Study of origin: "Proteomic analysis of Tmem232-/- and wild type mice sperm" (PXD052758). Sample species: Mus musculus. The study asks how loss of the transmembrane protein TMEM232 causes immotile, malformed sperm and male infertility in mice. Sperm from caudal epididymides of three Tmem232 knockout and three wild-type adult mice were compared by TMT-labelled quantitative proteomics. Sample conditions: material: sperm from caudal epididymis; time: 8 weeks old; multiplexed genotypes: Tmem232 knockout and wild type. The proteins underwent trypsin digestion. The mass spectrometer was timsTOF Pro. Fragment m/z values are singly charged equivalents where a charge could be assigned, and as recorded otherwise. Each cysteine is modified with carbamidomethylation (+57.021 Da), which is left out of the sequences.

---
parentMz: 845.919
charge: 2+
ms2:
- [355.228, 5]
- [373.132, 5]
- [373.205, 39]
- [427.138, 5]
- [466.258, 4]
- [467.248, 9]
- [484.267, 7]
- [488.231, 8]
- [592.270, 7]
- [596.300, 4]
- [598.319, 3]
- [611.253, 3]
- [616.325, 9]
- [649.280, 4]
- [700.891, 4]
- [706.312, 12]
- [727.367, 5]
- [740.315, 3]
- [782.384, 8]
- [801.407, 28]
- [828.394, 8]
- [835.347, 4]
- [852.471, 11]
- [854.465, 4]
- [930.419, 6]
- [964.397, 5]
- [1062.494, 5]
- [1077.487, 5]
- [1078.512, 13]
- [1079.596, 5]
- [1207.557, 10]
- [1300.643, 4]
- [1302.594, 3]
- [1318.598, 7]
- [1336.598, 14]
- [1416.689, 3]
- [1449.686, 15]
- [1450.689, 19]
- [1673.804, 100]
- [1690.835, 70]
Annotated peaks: y(3) +PEK = 373.205; y(4) +D = 488.231; y(5) +K = 616.325; y(7) +GQ = 801.407; y(9) +NY = 1078.512; y(10) +E = 1207.557; y(11) +E = 1336.598; y(12) +L = 1449.686; b(3) +QIL = 355.228; b(4) +E = 484.267; b(6) +EN = 727.367; y(5)-H2O = 598.319; y(11)-H2O = 1318.598; b(4)-H2O = 466.258; b(4)-NH3 = 467.248; b(5)-NH3 = 596.300; b(8)-NH3 = 930.419; int(EEN) = 373.132; y(12) M+1 = 1450.689
Candidates, best first:
  QILEENYGQKDPEK	0.99
Share of listed intensity explained: 43%; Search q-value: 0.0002; Protein: Farnesyl pyrophosphate synthase (Fdps, Q920E5); Neutral mass: 1689.823 Da; Residues whose order the peaks leave open: Q1-I2, G8-Q9, P12-K14